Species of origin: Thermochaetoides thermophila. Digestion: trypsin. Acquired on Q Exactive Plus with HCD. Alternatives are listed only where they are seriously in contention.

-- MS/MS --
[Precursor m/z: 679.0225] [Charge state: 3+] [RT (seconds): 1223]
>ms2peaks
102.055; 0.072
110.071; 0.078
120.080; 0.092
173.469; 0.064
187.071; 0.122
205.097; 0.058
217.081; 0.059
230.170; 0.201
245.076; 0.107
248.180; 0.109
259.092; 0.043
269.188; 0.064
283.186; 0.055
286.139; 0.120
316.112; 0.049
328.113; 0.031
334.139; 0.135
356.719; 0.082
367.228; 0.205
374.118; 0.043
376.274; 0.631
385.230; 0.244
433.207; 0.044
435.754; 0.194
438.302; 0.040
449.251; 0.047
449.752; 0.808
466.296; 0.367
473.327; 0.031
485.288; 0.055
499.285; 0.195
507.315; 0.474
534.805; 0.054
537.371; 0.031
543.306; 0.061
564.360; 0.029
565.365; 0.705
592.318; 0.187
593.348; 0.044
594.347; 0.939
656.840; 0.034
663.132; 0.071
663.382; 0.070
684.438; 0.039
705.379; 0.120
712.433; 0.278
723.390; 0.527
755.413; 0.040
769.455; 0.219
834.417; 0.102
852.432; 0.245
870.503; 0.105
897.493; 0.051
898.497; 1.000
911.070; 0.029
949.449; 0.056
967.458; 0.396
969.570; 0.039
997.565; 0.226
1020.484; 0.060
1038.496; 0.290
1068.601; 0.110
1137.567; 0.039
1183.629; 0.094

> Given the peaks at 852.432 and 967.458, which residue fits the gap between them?
The peaks are 115.026 apart, matching aspartate (D) with residue mass 115.027.

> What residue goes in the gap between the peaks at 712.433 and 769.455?
Gap: 57.022 | Match: glycine (G) | Residue mass: 57.021

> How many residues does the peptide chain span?
14 amino acid residues.

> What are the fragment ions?
376.27 is y1; 507.32 is y2; 594.35 is y3; 723.39 is y4; 852.43 is y5; 967.46 is y6; 1038.50 is y7; 1137.57 is y8; 367.23 is b1; 466.30 is b2; 565.37 is b3; 283.19 is b3++; 712.43 is b4; 356.72 is b4++; 769.46 is b5; 385.23 is b5++; 898.50 is b6; 449.75 is b6++; 997.57 is b7; 499.29 is b7++; 1068.60 is b8; 534.81 is b8++; 1183.63 is b9; 592.32 is b9++; 656.84 is b10++; 705.38 is y4-H2O; 834.42 is y5-H2O; 949.45 is y6-H2O; 1020.48 is y7-H2O; 438.30 is a2; 537.37 is a3; 684.44 is a4; 870.50 is a6; 969.57 is a7; 187.07 is internal GE; 205.10 is internal FG; 217.08 is internal ES; 245.08 is internal DE; 259.09 is internal EE; 286.14 is internal GEV; 316.11 is internal ADE; 334.14 is internal FGE; 374.12 is internal DEE; 433.21 is internal VFGE; 102.06 is E immonium; 110.07 is H immonium; 120.08 is F immonium; 230.17 is tag ion

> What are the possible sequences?
[TMT6plex]-HVVFGEVADEESMK[TMT6plex]
Certainty: 0.99

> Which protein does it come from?
Peptidyl-prolyl cis-trans isomerase (CTHT_0055370, G0SBZ8, Chaetomium thermophilum), residues 187 to 200.

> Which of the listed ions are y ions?
y1, y2, y3, y4, y5, y6, y7 and y8.